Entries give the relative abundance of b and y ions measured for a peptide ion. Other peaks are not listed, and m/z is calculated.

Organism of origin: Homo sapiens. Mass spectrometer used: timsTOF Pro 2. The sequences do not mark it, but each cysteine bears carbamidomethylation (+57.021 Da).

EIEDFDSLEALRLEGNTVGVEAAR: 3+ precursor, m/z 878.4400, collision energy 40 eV
243.134		0.33 (b2)
317.193		0.38 (y3)
372.177		0.24 (b3)
446.236		0.18 (y4)
487.203		0.23 (b4)
487.257		0.30 (y10++)
545.304		0.18 (y5)
602.326		1.00 (y6)
634.272		0.08 (b5)
686.371		0.53 (y13++)
701.394		0.09 (y7)
709.844		0.26 (b12++)
742.913		0.39 (y14++)
749.299		0.17 (b6)
778.431		0.30 (y15++)
802.442		0.22 (y8)
836.331		0.27 (b7)
842.952		0.56 (y16++)
899.495		0.77 (y17++)
916.485		0.23 (y9)
943.010		0.38 (y18++)
949.415		0.25 (b8)
973.506		0.44 (y10)
1000.524		0.31 (y19++)
1074.058		0.33 (y20++)
1102.549		0.21 (y11)
1131.572		0.69 (y21++)
1149.495		0.16 (b10)
1194.582		0.32 (b22++)
1196.093		0.51 (y22++)
1215.633		0.12 (y12)

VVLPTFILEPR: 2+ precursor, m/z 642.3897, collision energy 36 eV
272.172		0.96 (y2)
514.298		0.38 (y4)
627.382		0.85 (y5)
774.451		0.98 (y6)
875.499		1.00 (y7)
972.551		0.56 (y8)
1085.635		0.48 (y9)
1184.704		0.48 (y10)

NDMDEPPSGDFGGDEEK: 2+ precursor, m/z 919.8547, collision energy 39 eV
230.077		1.00 (b2)
276.155		0.45 (y2)
361.118		0.40 (b3)
476.145		0.25 (b4)
577.246		0.47 (y5)
605.187		0.39 (b5)
702.240		0.19 (b6)
781.336		0.39 (y7)
799.293		0.54 (b7)
896.363		0.52 (y8)
953.385		0.48 (y9)
1137.469		0.08 (y11)
1234.522		0.57 (y12)

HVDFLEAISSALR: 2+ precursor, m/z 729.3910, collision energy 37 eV
237.135		1.00 (b2)
352.162		0.66 (b3)
446.272		0.72 (y4)
499.230		0.64 (b4)
533.304		0.53 (y5)
612.314		0.58 (b5)
646.388		0.76 (y6)
717.425		0.73 (y7)
741.357		0.91 (b6)
812.394		0.59 (b7)
846.468		0.93 (y8)
925.478		0.40 (b8)
959.552		0.71 (y9)
1106.620		0.39 (y10)
1221.647		0.87 (y11)
1320.716		0.31 (y12)

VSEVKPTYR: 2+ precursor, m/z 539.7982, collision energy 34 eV
316.150		0.44 (b3)
536.283		1.00 (y4)
640.366		0.23 (b6)
664.378		0.15 (y5)
763.446		0.30 (y6)
892.489		0.21 (y7)
979.521		0.39 (y8)

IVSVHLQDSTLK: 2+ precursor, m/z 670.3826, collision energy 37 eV
300.192		0.32 (b3)
448.277		1.00 (y4)
536.319		0.58 (b5)
563.304		0.52 (y5)
691.362		0.13 (y6)
777.462		0.61 (b7)
804.446		0.24 (y7)
941.505		0.86 (y8)
1040.573		0.61 (y9)
1080.568		0.28 (b10)
1127.605		0.67 (y10)

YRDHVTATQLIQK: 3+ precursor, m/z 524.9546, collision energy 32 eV
386.690		0.65 (b6++)
388.255		0.64 (y3)
422.209		1.00 (b7++)
536.762		0.82 (b9++)
572.258		0.39 (b4)
593.304		0.39 (b10++)
629.398		0.39 (y5)
671.326		0.35 (b5)
730.446		0.84 (y6)
772.374		0.16 (b6)
801.483		0.50 (y7)
843.411		0.33 (b7)
902.531		0.40 (y8)
944.458		0.20 (b8)
1072.517		0.27 (b9)
1185.601		0.20 (b10)